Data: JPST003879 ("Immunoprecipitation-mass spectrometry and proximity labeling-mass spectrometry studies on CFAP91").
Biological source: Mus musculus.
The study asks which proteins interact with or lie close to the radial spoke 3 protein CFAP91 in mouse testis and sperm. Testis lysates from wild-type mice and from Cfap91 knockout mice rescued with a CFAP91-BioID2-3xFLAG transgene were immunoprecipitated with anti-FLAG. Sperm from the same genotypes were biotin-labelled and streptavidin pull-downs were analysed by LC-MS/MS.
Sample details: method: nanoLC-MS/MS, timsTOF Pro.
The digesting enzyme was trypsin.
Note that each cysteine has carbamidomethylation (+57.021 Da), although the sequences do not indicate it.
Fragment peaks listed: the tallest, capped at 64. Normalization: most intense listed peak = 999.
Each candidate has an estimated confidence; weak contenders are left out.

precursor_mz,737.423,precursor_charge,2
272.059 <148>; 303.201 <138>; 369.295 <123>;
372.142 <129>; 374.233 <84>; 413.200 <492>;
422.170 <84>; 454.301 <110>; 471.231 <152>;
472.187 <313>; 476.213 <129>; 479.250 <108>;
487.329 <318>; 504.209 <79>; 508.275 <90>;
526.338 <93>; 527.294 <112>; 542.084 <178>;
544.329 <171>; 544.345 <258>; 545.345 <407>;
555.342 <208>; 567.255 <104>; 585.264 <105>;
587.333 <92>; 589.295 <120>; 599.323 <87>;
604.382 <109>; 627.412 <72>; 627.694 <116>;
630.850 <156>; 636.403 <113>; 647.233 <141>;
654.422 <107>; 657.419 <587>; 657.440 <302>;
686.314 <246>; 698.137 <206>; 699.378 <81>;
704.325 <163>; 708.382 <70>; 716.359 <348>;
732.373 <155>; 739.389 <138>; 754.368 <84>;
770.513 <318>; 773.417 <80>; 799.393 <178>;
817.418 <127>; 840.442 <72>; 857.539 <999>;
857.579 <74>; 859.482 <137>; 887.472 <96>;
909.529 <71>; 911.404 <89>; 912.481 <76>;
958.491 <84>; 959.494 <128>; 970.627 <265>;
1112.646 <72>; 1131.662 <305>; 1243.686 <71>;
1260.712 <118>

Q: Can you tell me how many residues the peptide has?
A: 14 residues long.

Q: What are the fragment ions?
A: 857.539 (y_9), 657.419 (y_7), 487.329 (y_5), 770.513 (y_8), 970.627 (y_10), 544.345 (y_6), 686.314 (b_6-H2O), 799.393 (b_7-H2O), 704.325 (b_6), 303.201 (y_3), 476.213 (a_4), 817.418 (b_7), 374.233 (y_4), 504.209 (b_4), 912.481 (b_8-H2O), 1112.646 (y_11-H2O)

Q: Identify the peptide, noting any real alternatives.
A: TIECISLIGLAVGK, probability 0.99

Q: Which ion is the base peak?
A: The identity of the m/z 857.539 peak is y_9: the last 9 residues (SLIGLAVGK), charge 1+.

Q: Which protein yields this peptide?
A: Importin-5 (Ipo5, Q8BKC5), residues 557 to 570.

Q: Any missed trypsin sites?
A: Count: 0.

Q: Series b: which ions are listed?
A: b4, b6 and b7.